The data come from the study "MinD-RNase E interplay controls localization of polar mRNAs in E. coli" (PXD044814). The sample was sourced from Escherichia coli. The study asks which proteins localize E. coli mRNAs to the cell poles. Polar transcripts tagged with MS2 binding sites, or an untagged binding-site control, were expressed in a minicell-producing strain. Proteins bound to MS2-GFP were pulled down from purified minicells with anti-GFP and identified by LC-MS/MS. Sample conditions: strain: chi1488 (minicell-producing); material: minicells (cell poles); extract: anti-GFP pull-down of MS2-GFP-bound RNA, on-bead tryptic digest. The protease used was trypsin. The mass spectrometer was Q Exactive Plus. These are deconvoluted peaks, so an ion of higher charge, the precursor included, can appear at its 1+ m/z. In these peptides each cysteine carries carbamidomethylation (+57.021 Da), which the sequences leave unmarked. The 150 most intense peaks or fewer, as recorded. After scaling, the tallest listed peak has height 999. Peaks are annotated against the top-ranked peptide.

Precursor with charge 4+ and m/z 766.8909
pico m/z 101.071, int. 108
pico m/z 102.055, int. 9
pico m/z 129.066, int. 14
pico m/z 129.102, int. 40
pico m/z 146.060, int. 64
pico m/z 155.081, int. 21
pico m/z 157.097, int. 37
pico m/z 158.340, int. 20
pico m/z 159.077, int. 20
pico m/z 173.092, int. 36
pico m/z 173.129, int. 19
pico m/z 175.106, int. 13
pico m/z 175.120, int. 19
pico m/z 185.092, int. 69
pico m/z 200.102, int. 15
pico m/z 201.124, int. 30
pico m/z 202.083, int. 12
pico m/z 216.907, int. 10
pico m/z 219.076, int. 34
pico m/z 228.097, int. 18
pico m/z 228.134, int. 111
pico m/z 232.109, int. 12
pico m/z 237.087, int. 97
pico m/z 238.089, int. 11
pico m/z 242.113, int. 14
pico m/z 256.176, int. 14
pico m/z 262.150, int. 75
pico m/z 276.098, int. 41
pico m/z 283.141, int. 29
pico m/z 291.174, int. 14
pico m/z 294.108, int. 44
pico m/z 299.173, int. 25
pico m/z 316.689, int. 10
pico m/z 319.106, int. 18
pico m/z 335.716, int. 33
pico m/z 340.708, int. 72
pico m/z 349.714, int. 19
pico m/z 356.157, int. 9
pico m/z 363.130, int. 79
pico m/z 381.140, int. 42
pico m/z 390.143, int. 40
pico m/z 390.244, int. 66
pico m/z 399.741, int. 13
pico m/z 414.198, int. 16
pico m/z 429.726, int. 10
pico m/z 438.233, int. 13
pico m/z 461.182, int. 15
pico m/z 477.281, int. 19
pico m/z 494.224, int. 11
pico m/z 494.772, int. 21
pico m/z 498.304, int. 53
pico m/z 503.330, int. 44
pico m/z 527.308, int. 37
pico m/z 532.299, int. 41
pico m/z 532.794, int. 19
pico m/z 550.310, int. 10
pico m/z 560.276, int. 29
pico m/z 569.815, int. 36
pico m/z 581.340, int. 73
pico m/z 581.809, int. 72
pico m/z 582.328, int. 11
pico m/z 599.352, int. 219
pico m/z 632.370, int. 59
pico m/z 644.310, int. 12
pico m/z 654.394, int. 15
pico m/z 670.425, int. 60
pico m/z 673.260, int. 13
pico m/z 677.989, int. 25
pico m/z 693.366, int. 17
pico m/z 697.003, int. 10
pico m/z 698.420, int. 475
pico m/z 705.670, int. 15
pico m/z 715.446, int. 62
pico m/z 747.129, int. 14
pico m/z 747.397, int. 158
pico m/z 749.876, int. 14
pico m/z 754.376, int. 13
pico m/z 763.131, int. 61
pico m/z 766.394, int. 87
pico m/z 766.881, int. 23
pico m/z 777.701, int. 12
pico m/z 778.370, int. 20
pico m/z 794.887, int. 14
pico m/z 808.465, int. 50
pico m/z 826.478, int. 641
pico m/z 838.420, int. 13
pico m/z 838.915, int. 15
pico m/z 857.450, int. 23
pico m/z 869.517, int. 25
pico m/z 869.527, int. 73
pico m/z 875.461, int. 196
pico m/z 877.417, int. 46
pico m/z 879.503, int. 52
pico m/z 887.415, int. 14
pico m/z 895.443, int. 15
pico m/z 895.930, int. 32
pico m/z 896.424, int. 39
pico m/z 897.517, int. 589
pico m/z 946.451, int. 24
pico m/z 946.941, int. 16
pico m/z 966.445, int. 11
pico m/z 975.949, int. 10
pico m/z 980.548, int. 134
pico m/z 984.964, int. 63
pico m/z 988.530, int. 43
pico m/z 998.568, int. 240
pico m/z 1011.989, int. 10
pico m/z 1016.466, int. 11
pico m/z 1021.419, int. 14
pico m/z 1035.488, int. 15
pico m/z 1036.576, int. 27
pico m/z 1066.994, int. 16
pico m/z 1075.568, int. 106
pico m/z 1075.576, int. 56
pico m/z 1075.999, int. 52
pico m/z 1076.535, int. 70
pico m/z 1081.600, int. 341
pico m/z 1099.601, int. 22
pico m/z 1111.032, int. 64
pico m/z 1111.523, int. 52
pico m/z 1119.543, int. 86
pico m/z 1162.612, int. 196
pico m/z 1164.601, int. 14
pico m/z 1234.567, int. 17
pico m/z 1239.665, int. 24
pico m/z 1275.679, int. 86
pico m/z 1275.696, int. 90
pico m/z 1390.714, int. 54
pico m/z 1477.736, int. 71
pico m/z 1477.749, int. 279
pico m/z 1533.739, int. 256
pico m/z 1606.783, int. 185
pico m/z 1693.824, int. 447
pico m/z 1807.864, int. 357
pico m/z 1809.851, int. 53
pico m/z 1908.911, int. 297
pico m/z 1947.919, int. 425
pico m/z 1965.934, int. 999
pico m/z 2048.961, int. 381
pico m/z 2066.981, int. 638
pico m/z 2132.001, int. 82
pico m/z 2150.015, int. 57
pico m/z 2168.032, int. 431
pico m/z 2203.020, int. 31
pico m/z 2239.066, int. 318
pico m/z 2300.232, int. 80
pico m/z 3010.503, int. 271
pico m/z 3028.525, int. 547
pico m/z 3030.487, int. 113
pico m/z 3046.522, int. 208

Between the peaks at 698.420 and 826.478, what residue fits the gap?
Gap: 128.058 | Match: glutamine (Q) | Residue mass: 128.059

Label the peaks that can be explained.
[(1965.934, "y18+"), (826.478, "b7+"), (2066.981, "y19+"), (897.517, "b8+"), (698.420, "b6+"), (1693.824, "y15+"), (2168.032, "y20+"), (1947.919, "y18-H2O+"), (2048.961, "y19-H2O+"), (1807.864, "y16+"), (1081.600, "b10-H2O+"), (2239.066, "y21+"), (1908.911, "y17+"), (1477.749, "y13+"), (998.568, "b9+"), (599.352, "b5+"), (1162.612, "y10+"), (875.461, "y7+"), (1606.783, "y14+"), (747.397, "y6+"), (980.548, "b9-H2O+"), (228.134, "int. VQ"), (101.071, "imm Q"), (1275.696, "y11+"), (262.150, "y2+"), (581.340, "b5-H2O+"), (581.809, "y10++"), (340.708, "b6-H2O++"), (390.244, "y3+"), (1111.032, "y21-H2O++"), (670.425, "a6+"), (632.370, "y5+"), (2150.015, "y20-H2O+"), (1075.576, "y9+"), (1390.714, "y12+"), (498.304, "b4+"), (1075.999, "y20-NH3++"), (879.503, "b8-H2O+"), (808.465, "b7-H2O+"), (503.330, "y4+"), (896.424, "y16-NH3++ isotope"), (173.092, "int. AT"), (569.815, "b11-H2O++"), (895.930, "y16-NH3++"), (201.124, "int. TV"), (299.173, "int. VQA"), (869.517, "a8+"), (946.451, "y17-NH3++"), (1239.665, "b12-H2O+"), (857.450, "y7-H2O+"), (1099.601, "b10+"), (155.081, "int. AT-H2O"), (494.772, "y8++"), (159.077, "int. TG"), (173.129, "int. TV-CO"), (175.120, "y1+"), (349.714, "b6++"), (838.915, "y15-H2O++ isotope"), (200.102, "int. QA"), (256.176, "b2+"), (291.174, "b5-H2O++"), (794.887, "y14-H2O++"), (438.233, "y7++"), (838.420, "y15-H2O++"), (202.083, "int. NS"), (582.328, "b5-NH3+"), (550.310, "b10++"), (316.689, "y5++"), (102.055, "imm E")]

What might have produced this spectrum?
VRELTVQATTGTNSESDLSSIQDEIKSR
Chance of being right: 0.99

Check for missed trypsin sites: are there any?
2, after R2 and K26.

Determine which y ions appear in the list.
y1, y2, y3, y4, y5, y6, y7, y8, y9, y10, y11, y12, y13, y14, y15, y16, y17, y18, y19, y20 and y21.

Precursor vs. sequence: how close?
The m/z calculates to 766.8903, so the error is +0.8 ppm.